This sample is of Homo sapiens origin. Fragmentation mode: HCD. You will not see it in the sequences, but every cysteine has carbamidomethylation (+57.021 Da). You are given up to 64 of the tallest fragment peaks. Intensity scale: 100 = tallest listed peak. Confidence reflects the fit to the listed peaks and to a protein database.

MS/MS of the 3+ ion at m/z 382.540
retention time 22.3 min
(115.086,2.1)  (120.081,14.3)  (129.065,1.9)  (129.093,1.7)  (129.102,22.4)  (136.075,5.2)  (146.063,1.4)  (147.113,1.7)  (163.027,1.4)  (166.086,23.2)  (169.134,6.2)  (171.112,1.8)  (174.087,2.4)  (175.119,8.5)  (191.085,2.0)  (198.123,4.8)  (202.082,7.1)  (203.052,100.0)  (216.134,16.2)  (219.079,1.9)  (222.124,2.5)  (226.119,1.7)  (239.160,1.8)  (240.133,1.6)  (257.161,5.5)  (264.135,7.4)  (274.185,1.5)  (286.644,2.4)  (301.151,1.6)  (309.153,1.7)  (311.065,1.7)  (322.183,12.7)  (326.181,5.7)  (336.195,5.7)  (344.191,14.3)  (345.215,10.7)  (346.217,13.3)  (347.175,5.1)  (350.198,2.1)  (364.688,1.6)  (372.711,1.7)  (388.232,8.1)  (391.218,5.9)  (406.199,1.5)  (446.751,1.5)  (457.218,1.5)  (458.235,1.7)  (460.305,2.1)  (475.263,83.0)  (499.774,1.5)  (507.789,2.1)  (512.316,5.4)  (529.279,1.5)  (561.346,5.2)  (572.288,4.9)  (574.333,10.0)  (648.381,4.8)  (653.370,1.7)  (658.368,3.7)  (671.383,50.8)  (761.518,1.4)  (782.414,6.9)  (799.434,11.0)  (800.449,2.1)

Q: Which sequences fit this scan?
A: MSKQPVSNVR, 0.99

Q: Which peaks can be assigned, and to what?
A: 475.263 [y4], 671.383 [y6], 216.134 [int(SK)], 344.191 [int(SKQ)], 799.434 [y7], 574.333 [y5], 175.119 [y1], 388.232 [y3], 202.082 [int(SN)], 782.414 [y7-NH3], 391.218 [y7-H2O++], 336.195 [y6++], 326.181 [int(SKQ-H2O)], 257.161 [y2-NH3], 347.175 [b3], 572.288 [b5], 198.123 [int(QP-CO)], 174.087 [int(SN-CO)], 286.644 [b5++], 507.789 [y9++], 191.085 [a2], 219.079 [b2], 653.370 [y6-H2O], 458.235 [y4-NH3], 226.119 [int(QP)], 301.151 [int(VSN)], 457.218 [b4-H2O], 274.185 [y2]

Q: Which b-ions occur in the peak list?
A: b2, b3 and b5.

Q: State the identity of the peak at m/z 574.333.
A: m/z 574.333 corresponds to y5, i.e. the last 5 residues (VSNVR), charge 1+.